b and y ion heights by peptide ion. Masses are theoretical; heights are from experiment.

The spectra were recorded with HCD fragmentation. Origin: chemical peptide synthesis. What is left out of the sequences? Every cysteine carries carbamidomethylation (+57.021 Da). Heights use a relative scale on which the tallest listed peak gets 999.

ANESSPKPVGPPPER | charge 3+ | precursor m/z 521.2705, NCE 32
175.119	100	y1
186.087	559	b2
249.637	100	y4^2
298.164	370	y5^2
315.130	140	b3
326.674	50	y6^2
401.214	200	y3
402.162	20	b4
406.201	10	b8^2
424.735	260	y8^2
488.782	180	y9^2
489.194	10	b5
498.267	859	y4
537.309	390	y10^2
580.825	380	y11^2
595.320	340	y5
624.341	639	y12^2
652.341	559	y6
688.862	699	y13^2
694.346	20	b14^2
714.342	20	b7
745.884	110	y14^2
751.410	110	y7
848.462	999	y8
910.463	20	b9
967.484	60	b10
976.557	30	y9
1073.610	40	y10

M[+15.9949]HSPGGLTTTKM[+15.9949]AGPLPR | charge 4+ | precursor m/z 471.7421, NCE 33
175.119	170	y1
241.658	180	y4^2
272.172	549	y2
285.102	509	b2
292.118	70	b6^2
348.660	70	b7^2
363.202	30	y10^3
372.134	480	b3
379.205	50	y7^2
385.256	140	y3
399.184	70	b8^2
443.252	260	y8^2
482.309	999	y4
493.776	330	y9^2
526.208	70	b5
539.330	450	y5
544.300	390	y10^2
583.229	789	b6
594.824	400	y11^2
610.367	490	y6
696.313	280	b7
757.403	350	y7
885.497	60	y8
986.545	50	y9

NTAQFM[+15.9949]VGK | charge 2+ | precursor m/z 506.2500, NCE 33
147.113	559	y1
204.134	649	y2
216.098	949	b2
287.135	150	b3
303.203	549	y3
450.238	370	y4
597.307	869	y5
725.365	509	y6
796.402	999	y7
897.450	80	y8

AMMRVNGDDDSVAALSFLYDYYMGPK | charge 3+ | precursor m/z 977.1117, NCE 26
147.113	120	y1
244.166	150	y2
301.187	240	y3
432.228	150	y4
589.295	100	b5
595.291	150	y5
596.740	120	b11^2
646.274	220	b12^2
681.792	370	b13^2
717.311	190	b14^2
758.354	180	y6
873.381	350	y7
875.386	70	b8
990.413	80	b9
1036.444	999	y8
1105.440	80	b10
1149.529	320	y9
1192.472	210	b11
1296.597	390	y10
1298.605	170	y23^2
1362.578	110	b13
1383.629	450	y11
1433.615	190	b14
1546.699	90	b15

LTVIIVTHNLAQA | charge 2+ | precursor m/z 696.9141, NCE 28
215.139	330	b2
218.114	609	y2
289.151	170	y3
314.207	300	b3
427.292	440	b4
496.300	220	b9^2
540.376	110	b5
552.842	160	b10^2
588.361	150	b11^2
639.444	50	b6
653.337	130	y6
754.384	210	y7
853.453	350	y8
966.537	500	y9
991.594	450	b9
1079.621	330	y10
1104.678	529	b10
1175.715	999	b11
1178.689	150	y11

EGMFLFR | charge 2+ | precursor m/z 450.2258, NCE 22
175.119	160	y1
187.071	70	b2
291.674	170	y4^2
318.112	50	b3
322.187	999	y2
357.194	90	y5^2
435.271	949	y3
582.340	659	y4
713.380	110	y5
770.402	60	y6

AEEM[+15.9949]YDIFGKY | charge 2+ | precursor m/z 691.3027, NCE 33
182.081	200	y1
201.087	999	b2
310.176	450	y2
330.130	370	b3
367.198	849	y3
453.224	10	y7^2
477.165	210	b4
514.266	989	y4
526.742	30	y8^2
591.263	20	y9^2
627.350	280	y5
640.228	70	b5
742.377	370	y6
755.255	160	b6
868.339	70	b7
905.440	440	y7
1015.408	20	b8
1052.476	170	y8
1181.518	160	y9

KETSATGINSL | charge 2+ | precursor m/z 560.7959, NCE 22
132.102	150	y1
219.134	639	y2
258.145	30	b2
333.177	420	y3
359.193	80	b3
394.711	80	b8^2
446.225	40	b4
446.261	10	y4
451.733	210	b9^2
495.249	999	b10^2
503.282	150	y5
517.262	230	b5
604.330	160	y6
618.309	320	b6
675.331	180	b7
762.399	40	y8
788.415	719	b8
863.447	20	y9
902.458	549	b9
989.490	200	b10

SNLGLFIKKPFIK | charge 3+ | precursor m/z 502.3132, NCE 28
147.113	70	y1
202.082	569	b2
252.663	20	y4^2
260.197	30	y2
315.166	50	b3
380.758	30	y6^2
437.300	30	y7^2
504.318	100	y4
510.834	200	y8^2
567.376	170	y9^2
595.887	959	y10^2
632.413	60	y5
652.429	999	y11^2
709.450	130	y12^2
760.508	70	y6
873.592	40	y7
1020.660	20	y8

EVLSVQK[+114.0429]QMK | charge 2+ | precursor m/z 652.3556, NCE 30
147.113	120	y1
229.118	609	b2
278.153	100	y2
342.202	100	b3
388.708	20	y5^2
406.212	110	y3
429.234	60	b4
438.242	110	y6^2
481.758	140	y7^2
538.300	340	y8^2
587.834	30	y9^2
648.350	310	y4
776.408	579	y5
875.477	390	y6
898.499	10	b7
962.509	999	y7
1075.593	509	y8

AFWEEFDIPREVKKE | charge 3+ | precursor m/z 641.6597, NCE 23
148.060	10	y1
219.113	375	b2
276.155	42	y2
405.192	114	b3
443.261	83	y7^2
499.803	125	y8^2
534.235	52	b4
557.317	73	y9^2
630.851	208	y10^2
663.277	21	b5
695.372	344	y11^2
759.894	541	y12^2
852.933	999	y13^2
926.467	10	y14^2

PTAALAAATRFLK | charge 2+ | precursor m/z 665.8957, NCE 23
147.113	629	y1
199.108	200	b2
260.197	320	y2
270.145	240	b3
341.182	609	b4
407.265	180	y3
454.266	709	b5
462.767	240	b10^2
525.303	559	b6
536.301	709	b11^2
563.366	140	y4
566.846	460	y11^2
592.843	490	b12^2
596.340	280	b7
617.369	270	y12^2
664.414	310	y5
667.377	220	b8
735.451	460	y6
806.488	739	y7
877.525	999	y8
924.526	160	b10
990.609	360	y9
1061.647	140	y10
1071.595	210	b11
1132.684	120	y11
1184.679	410	b12

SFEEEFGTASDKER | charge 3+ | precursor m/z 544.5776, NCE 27
175.119	30	y1
235.108	270	b2
353.180	20	y6^2
364.150	40	b3
403.704	20	y7^2
432.215	80	y8^2
432.257	10	y3
505.749	170	y9^2
547.283	10	y4
570.270	170	y10^2
634.315	50	y5
634.791	340	y11^2
699.313	999	y12^2
705.353	60	y6
772.847	40	y13^2
806.400	30	y7
863.422	90	y8
1010.490	40	y9
1139.533	10	y10

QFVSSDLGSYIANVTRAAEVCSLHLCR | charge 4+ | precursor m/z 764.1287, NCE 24
175.119	62	y1
276.134	437	b2
375.203	250	b3
585.293	125	y4
619.645	125	y16^3
657.340	62	y17^3
698.377	62	y5
711.695	125	y18^3
736.366	62	y12^2
740.705	250	y19^3
785.409	62	y6
797.407	375	y21^3
835.749	375	y22^3
836.424	437	y14^2
864.760	500	y23^3
893.771	999	y24^3
926.794	562	y25^3
945.439	125	y7
985.507	125	y17^2
1139.065	125	y20^2